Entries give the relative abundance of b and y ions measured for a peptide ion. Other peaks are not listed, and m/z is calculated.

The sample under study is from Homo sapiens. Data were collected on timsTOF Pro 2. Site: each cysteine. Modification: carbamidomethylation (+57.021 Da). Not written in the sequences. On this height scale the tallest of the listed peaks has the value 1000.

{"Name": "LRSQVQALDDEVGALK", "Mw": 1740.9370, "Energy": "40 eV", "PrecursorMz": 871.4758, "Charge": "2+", "mz": [260.20, 270.19, 331.23, 357.22, 388.26, 487.32, 616.37, 712.41, 731.39, 783.45, 846.42, 896.53, 959.50, 1011.56, 1126.59, 1255.63, 1354.70, 1482.75, 1595.84], "intensity": [304, 319, 159, 159, 1000, 145, 652, 855, 768, 420, 565, 319, 145, 710, 145, 928, 319, 493, 159], "annotation": ["y2", "b2", "y3", "b3", "y4", "y5", "y6", "b6", "y7", "b7", "y8", "b8", "y9", "b9", "b10", "b11", "b12", "b14", "b15"]}

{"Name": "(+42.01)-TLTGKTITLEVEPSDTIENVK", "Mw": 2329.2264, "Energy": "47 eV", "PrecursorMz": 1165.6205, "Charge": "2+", "mz": [489.27, 543.31, 644.36, 703.40, 757.45, 858.49, 905.46, 971.58, 1002.51, 1100.62, 1131.55, 1199.69, 1230.62, 1328.73, 1359.66, 1472.75, 1573.80, 1686.88], "intensity": [514, 338, 378, 406, 270, 527, 392, 1000, 149, 135, 392, 622, 500, 459, 527, 784, 135, 149], "annotation": ["y4", "b5", "b6", "y6", "b7", "b8", "y8", "b9", "y9", "b10", "y10", "b11", "y11", "b12", "y12", "y13", "y14", "y15"]}

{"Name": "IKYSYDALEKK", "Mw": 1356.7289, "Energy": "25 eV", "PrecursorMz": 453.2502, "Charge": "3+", "mz": [242.19, 275.21, 404.25, 477.75, 517.33, 588.37, 622.83, 703.40, 953.49, 1116.56], "intensity": [1000, 722, 444, 852, 926, 629, 833, 556, 389, 185], "annotation": ["b2", "y2", "y3", "b8^2", "y4", "y5", "y10^2", "y6", "y8", "y9"]}